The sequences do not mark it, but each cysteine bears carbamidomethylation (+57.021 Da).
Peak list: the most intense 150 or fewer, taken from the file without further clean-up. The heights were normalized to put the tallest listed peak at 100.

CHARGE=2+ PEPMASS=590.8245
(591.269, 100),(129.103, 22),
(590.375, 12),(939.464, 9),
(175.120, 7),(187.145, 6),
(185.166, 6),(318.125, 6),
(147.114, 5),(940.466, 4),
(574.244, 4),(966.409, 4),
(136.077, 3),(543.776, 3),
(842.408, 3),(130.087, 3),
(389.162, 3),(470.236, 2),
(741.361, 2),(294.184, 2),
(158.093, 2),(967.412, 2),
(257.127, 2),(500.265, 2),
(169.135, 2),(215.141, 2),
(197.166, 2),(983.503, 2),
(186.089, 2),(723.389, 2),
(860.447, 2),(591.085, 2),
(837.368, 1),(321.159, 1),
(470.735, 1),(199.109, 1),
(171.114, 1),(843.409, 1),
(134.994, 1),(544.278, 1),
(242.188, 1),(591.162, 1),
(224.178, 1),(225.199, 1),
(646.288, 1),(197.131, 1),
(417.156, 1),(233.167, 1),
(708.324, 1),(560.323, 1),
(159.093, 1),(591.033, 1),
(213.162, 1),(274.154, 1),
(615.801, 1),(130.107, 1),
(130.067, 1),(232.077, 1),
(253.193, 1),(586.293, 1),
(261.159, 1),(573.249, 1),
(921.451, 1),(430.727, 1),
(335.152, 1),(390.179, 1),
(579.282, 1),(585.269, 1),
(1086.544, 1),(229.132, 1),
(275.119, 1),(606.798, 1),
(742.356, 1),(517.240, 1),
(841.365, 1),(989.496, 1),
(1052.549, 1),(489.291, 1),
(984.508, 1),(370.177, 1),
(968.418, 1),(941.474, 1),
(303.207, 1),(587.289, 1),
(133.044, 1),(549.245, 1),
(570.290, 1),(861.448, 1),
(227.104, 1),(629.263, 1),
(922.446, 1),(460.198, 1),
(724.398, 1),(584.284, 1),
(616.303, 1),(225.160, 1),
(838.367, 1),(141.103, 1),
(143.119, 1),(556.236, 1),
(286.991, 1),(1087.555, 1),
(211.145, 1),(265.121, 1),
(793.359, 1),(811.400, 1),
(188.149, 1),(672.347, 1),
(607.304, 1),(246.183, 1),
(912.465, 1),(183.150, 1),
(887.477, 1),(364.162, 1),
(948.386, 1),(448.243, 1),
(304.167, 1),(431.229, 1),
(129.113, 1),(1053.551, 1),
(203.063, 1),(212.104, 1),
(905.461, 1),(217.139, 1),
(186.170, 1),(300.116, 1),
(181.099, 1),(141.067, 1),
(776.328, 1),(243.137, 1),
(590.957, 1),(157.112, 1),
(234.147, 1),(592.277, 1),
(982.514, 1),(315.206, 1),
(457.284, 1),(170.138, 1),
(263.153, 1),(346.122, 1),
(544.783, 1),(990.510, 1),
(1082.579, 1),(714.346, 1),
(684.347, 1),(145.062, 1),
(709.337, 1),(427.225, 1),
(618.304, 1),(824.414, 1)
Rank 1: KLPTGNFEFK [confident, 99%]
Mods: none | Molecular formula: C56H85N13O15 | Calculated monoisotopic mass: 1179.6288 Da | Error: +4.8 ppm | Share of listed intensity explained: 20% | Cleavages seen: 7 of 9 | Precursor neutral mass: 1179.634 Da
Peak assignments: y1-H2O 129.103, y1-NH3 130.087, y1 147.114, b2-H2O 224.178, b2-NH3 225.160, b2 242.188, y2 294.184, y8(2+) 470.236, y8(2+) iso1 470.735, y5 684.347, y6 741.361, y7 842.408, y7 iso1 843.409, b8 887.477, y8-H2O 921.451, y8 939.464, y8 iso1 940.466, y8 iso2 941.474, y9 1052.549, y9 iso1 1053.551

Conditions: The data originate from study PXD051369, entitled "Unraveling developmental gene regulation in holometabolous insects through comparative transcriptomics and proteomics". The sample analysed here came from Bombyx mori. The enzyme used for digestion was trypsin. Instrument = Orbitrap Exploris 480; fragmentation = HCD.